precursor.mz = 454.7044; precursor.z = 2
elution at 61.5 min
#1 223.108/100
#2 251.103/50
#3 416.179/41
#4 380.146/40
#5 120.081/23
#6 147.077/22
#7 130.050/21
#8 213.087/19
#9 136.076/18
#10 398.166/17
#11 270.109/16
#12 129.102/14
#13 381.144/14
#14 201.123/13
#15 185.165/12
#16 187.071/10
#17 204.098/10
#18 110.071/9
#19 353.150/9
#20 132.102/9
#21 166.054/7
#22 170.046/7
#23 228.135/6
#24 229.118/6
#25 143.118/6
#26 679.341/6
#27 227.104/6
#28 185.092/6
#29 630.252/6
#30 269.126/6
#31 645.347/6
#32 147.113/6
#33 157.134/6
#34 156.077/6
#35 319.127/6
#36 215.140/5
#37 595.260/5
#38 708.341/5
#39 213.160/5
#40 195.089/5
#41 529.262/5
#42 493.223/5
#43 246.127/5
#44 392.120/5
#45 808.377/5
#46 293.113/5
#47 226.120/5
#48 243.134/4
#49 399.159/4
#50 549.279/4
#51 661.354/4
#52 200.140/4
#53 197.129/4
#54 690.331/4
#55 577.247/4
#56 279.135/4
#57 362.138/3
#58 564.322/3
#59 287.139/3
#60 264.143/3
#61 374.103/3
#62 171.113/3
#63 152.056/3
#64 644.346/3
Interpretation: SYELPDGQ
Certainty: firm
Other candidates: none
PTMs: none; Residues the ladder does not order: S1-Y2
Peak labels: 223.108 -> a2 | 251.103 -> b2 | 416.179 -> y4 | 380.146 -> b3 | 147.077 -> y1 | 130.050 -> y1-NH3 | 213.087 -> int. PD | 136.076 -> imm. Y | 398.166 -> y4-H2O | 270.109 -> int. PDG | 187.071 -> y2-NH3 | 204.098 -> y2 | 185.092 -> int. PD-CO | 319.127 -> y3 | 215.140 -> int. EL-CO | 529.262 -> y5 | 293.113 -> int. YE | 243.134 -> int. EL | 362.138 -> b3-H2O

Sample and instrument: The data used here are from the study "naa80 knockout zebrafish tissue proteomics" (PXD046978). Sample species: Danio rerio. Recorded for this sample: material: gut; genotype: wild type. The peptides result from digestion with trypsin. Instrument used: Orbitrap Exploris 480. Fragmentation used: HCD.